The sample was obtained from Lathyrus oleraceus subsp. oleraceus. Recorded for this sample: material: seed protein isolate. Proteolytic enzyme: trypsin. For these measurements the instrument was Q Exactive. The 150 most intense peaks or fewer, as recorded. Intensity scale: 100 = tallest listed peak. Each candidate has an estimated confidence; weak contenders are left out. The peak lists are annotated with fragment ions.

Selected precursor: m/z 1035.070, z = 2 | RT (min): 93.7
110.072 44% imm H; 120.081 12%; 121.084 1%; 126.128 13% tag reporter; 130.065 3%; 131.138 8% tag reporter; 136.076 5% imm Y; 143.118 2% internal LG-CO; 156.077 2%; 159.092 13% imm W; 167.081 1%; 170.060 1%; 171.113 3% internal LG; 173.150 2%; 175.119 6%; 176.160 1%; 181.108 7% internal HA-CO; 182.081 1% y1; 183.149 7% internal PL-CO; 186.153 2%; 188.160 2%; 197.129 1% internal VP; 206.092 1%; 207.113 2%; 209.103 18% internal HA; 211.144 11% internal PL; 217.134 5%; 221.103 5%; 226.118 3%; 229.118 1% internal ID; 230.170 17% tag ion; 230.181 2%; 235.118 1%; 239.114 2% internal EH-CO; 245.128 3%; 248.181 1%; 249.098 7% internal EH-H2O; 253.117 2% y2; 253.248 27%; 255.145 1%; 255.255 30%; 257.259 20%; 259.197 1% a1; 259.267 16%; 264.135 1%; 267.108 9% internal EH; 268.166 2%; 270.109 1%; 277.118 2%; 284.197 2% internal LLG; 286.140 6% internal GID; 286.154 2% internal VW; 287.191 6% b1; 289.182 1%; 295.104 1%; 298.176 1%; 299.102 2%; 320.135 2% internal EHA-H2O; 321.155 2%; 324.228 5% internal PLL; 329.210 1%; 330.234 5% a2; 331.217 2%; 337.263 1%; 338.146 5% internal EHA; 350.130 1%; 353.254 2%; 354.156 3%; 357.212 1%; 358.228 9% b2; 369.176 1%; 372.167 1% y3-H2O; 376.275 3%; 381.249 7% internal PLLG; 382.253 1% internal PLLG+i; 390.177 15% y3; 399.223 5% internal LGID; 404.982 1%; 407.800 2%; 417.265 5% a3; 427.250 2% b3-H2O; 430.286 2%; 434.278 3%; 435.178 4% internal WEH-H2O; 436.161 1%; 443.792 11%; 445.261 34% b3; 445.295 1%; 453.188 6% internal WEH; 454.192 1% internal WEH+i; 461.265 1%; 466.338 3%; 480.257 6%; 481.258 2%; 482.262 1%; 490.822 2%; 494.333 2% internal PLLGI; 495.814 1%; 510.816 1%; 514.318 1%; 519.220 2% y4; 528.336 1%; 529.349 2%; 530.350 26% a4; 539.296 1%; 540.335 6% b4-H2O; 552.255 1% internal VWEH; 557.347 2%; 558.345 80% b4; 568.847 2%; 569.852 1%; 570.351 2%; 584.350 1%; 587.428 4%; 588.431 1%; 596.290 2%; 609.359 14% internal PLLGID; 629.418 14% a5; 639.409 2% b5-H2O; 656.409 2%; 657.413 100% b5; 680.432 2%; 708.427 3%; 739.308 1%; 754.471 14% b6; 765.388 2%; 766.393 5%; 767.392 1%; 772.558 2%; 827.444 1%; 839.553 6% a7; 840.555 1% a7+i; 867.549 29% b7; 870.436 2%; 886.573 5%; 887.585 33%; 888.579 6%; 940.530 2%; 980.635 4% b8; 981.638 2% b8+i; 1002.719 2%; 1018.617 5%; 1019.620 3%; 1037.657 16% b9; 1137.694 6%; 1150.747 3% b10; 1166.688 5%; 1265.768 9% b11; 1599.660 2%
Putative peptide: [TMT6plex]-GASLVPLLGIDVWEHAY (prob. 99%)
Modified residues: a TMT 6/10/11-plex tag on the N-terminus; Monoisotopic mass: 2068.1196 Da; Matched intensity: 65%; Backbone bonds with an ion: 15 of 16; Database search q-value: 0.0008; Observed mass: 2068.125 Da; Cleavage: one end was not made by the enzyme